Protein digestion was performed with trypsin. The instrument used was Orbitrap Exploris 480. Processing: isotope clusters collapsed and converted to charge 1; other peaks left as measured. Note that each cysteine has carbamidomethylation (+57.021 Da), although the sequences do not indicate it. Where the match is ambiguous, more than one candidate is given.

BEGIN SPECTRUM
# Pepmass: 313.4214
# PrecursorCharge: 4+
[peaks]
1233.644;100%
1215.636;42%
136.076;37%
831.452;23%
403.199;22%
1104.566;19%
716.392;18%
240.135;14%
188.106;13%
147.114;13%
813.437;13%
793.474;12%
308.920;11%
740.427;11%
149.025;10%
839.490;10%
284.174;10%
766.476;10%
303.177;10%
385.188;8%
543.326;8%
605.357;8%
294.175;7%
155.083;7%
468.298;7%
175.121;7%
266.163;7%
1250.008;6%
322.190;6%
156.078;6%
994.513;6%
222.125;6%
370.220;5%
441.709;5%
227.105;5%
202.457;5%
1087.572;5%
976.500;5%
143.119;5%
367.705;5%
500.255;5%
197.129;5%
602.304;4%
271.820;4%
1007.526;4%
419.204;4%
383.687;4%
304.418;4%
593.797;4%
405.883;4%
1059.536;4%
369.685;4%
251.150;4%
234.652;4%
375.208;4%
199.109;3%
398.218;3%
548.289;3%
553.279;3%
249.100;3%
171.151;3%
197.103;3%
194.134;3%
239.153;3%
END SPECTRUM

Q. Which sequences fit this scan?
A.
* QKYPEHAIHK: high

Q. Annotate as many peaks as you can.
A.
mz,ion
136.08,imm Y
147.11,y1
202.46,y5(3+)
234.65,y4(2+)
239.15,b2-H2O
240.14,b2-NH3
266.16,y2-H2O
284.17,y2
308.92,p-H2O(4+)
322.19,HAI internal
367.71,y6(2+)
383.69,b6-NH3(2+)
403.20,b3-NH3
419.20,b7-NH3(2+)
468.30,y4
500.26,b4-NH3
548.29,PEHAI internal
605.36,y5
716.39,y6-H2O
813.44,y7-H2O
831.45,y7
976.50,y8-H2O
994.51,y8
1104.57,b9

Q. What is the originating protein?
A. DNA replication licensing factor MCM5 (MCM5, P33992), residues 701 to 710.

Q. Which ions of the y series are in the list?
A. y1, y2, y4, y5, y6, y7 and y8.

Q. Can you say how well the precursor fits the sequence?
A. Error in ppm: -0.2 (calculated m/z 313.4215).

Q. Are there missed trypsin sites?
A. 1 skipped, after K2.